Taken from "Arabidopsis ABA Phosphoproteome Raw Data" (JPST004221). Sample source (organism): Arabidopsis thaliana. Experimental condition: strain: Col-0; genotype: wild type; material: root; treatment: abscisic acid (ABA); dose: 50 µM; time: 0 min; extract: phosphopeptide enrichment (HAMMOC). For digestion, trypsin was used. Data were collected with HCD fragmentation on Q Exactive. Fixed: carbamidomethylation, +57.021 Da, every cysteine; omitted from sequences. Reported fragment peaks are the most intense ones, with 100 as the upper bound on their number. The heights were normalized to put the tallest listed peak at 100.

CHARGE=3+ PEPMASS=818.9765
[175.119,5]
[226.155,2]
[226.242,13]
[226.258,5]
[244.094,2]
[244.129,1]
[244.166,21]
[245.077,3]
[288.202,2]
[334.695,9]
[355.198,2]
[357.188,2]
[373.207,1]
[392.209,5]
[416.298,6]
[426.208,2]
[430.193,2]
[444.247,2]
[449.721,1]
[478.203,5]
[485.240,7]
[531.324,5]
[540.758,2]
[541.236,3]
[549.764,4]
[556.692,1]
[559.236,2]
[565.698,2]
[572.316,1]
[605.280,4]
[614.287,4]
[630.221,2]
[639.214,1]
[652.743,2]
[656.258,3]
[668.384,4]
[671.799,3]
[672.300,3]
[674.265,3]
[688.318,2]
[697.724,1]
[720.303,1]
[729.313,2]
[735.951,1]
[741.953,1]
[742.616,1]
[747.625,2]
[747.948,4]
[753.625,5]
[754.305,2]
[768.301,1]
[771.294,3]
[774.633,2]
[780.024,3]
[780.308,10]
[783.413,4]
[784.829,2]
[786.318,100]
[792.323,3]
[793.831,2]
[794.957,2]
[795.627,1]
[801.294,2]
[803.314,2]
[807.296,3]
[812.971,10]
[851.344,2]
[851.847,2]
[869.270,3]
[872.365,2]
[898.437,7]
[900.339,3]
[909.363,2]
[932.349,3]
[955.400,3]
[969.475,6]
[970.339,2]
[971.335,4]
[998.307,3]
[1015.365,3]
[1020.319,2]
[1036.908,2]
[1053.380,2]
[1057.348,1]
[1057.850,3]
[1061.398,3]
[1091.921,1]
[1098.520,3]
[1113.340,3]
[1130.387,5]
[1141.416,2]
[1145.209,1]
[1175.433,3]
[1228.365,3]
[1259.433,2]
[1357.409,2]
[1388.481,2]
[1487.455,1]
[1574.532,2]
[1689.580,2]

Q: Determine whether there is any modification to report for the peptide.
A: Yes, this peptide carries phosphorylation on S4.

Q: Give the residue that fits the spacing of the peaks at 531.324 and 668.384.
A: The residue matching the gap of 137.060 is histidine (H), residue mass 137.059.

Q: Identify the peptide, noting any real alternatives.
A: REAS[Phospho]DDDEDDEEADDHDKLR
Match confidence: 0.99

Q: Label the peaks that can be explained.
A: [(175.119, "y1"), (244.129, "int(DK)"), (245.077, "int(DE)"), (288.202, "y2"), (334.695, "y5²⁺"), (357.188, "b3"), (392.209, "y6²⁺"), (416.298, "y3"), (426.208, "b4-H3PO4"), (449.721, "y7²⁺"), (485.240, "y8²⁺"), (531.324, "y4"), (540.758, "y9-H2O²⁺"), (541.236, "b5-H3PO4"), (549.764, "y9²⁺"), (565.698, "b10-H3PO4²⁺"), (605.280, "y10-H2O²⁺"), (614.287, "y10²⁺"), (630.221, "b11-H3PO4²⁺"), (639.214, "b5"), (656.258, "b6-H3PO4"), (668.384, "y5"), (671.799, "y11²⁺"), (672.300, "y11²⁺ 13C"), (720.303, "y12-H2O²⁺"), (729.313, "y12²⁺"), (771.294, "b7-H3PO4"), (783.413, "y6"), (784.829, "y13-H2O²⁺"), (786.318, "parent-H3PO4³⁺"), (793.831, "y13²⁺"), (812.971, "parent-H2O³⁺"), (851.344, "y14²⁺"), (851.847, "y14²⁺ 13C"), (869.270, "b7"), (898.437, "y7"), (900.339, "b8-H3PO4"), (969.475, "y8"), (971.335, "b17-H3PO4²⁺"), (998.307, "b8"), (1015.365, "b9-H3PO4"), (1020.319, "b17²⁺"), (1091.921, "b19-H3PO4²⁺"), (1098.520, "y9"), (1113.340, "b9"), (1130.387, "b10-H3PO4"), (1228.365, "b10"), (1259.433, "b11-H3PO4"), (1357.409, "b11"), (1388.481, "b12-H3PO4"), (1574.532, "b14-H3PO4"), (1689.580, "b15-H3PO4")]

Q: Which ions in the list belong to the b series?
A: b3, b5, b7, b8, b9, b10, b11 and b17.

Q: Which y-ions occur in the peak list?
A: y1, y2, y3, y4, y5, y6, y7, y8, y9, y10, y11, y12, y13 and y14.